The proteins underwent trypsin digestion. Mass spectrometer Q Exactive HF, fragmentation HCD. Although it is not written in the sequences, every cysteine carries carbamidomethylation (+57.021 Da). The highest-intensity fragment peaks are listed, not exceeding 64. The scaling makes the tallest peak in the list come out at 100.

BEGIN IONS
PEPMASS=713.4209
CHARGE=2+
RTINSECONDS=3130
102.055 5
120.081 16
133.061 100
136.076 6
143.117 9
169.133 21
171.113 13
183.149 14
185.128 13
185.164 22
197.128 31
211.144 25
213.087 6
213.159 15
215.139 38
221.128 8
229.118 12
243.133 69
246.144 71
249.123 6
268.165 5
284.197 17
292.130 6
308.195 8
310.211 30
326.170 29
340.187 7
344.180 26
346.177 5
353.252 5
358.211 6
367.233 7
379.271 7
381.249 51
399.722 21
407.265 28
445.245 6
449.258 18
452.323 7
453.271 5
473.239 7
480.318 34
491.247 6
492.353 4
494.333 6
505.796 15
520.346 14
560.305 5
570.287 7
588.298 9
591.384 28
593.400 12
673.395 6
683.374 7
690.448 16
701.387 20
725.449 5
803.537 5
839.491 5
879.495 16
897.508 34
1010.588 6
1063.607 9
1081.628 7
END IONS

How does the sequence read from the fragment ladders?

Precursor m/z 713.4209 at 2+ works out to 1424.827 Da neutral mass.

y ions read from the C-terminal end; the starting point is water plus a proton (19.018):
y1 133.061: +114.043 = N
y2 246.144: +113.083 = L/I
y? 725.449: +479.305 = a gap, left open
Mass difference, last y ion to MH+: 700.39 = a gap, left open

b ions, from the N-terminus, starting at a proton (1.007):
b2 243.133: +242.126 = a mass that would fit E + L/I, or K + N
b3 344.180: +101.047 = T
b4 491.247: +147.067 = F
b5 588.298: +97.051 = P
b6 701.387: +113.089 = L/I
b8 897.508: +196.121 = a mass that would fit P + V
b9 1010.588: +113.080 = L/I
b10 1081.628: +71.040 = A
Interval from the last b ion to the full peptide (MH+ less H2O): 326.20 = a gap, left open

Joining the ladders at b 1081.628 and y 246.144: 99.07 = V

Partial sequence: (242.126 Da)TFPL(196.121 Da)LAVLN. L is written for L/I.

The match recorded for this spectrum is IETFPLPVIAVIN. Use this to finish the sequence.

IE accounts for the 242.126 gap (calc. 242.127).
PV accounts for the 196.121 gap (calc. 196.121).
Whole peptide: calculated 1424.828 Da, measured 1424.827.

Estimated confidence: near certain
Fragment assignments: 102.055 imm E, 120.081 imm F, 133.061 y1, 143.117 int(AV-CO), 169.133 int(PV-CO), 171.113 int(AV), 183.149 int(PL-CO), 185.128 int(IA), 185.164 int(VI-CO), 197.128 int(PV), 211.144 int(PL), 213.159 int(VI), 215.139 a2, 221.128 int(TF-CO), 229.118 y2-NH3, 243.133 b2, 246.144 y2, 249.123 int(TF), 284.197 int(VIA), 308.195 int(PLP), 310.211 int(LPV), 326.170 b3-H2O, 344.180 b3, 346.177 int(TFP), 358.211 int(FPL), 381.249 int(PVIA), 407.265 int(PLPV), 473.239 b4-H2O, 480.318 int(PVIAV), 491.247 b4, 520.346 int(PLPVI), 560.305 a5, 570.287 b5-H2O, 588.298 b5, 591.384 int(PLPVIA), 593.400 int(PVIAVI), 673.395 a6, 683.374 b6-H2O, 701.387 b6, 725.449 y7, 879.495 b8-H2O, 897.508 b8, 1010.588 b9, 1063.607 b10-H2O, 1081.628 b10